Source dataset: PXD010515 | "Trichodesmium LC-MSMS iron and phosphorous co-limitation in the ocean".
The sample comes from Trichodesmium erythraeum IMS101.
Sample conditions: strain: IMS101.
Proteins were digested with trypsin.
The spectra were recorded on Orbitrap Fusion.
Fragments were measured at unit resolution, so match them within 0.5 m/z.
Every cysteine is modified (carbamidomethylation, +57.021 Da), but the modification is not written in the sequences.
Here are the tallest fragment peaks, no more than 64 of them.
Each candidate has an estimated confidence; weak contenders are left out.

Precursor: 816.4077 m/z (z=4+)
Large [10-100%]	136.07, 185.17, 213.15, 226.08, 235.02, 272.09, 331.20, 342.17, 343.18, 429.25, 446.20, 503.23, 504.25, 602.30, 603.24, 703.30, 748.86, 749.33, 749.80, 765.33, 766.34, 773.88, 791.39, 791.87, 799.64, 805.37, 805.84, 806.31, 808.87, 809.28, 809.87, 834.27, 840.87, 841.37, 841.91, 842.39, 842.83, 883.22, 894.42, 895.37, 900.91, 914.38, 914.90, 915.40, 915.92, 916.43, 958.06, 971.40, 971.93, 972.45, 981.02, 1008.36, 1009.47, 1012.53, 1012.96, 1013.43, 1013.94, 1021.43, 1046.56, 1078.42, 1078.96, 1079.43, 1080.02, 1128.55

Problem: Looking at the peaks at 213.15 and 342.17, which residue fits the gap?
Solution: It works out to 129.02, which fits glutamate (E) (residue mass 129.04).

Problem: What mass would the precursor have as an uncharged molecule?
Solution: Neutral mass = 4 × (m/z − 1.00728) = 3261.602 Da.

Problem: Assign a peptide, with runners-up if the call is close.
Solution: VLEIEEEVRHDM(+15.99)IAFLTNVNEYVGDVGR (99%)

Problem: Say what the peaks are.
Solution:
602.30 → y6
503.23 → y5
840.87 → b14^2
331.20 → y3
914.90 → b15^2
765.33 → y7
1008.36 → y9
1078.96 → b18^2
603.24 → y6+i
766.34 → y7+i
894.42 → y8
748.86 → b12^2
185.17 → a2
504.25 → y5+i
1009.47 → y9+i
805.84 → b13^2
791.87 → y14^2
136.07 → imm Y
1012.53 → b17-H2O^2
342.17 → b3
446.20 → y4
1021.43 → b17^2
213.15 → b2
1128.55 → b19^2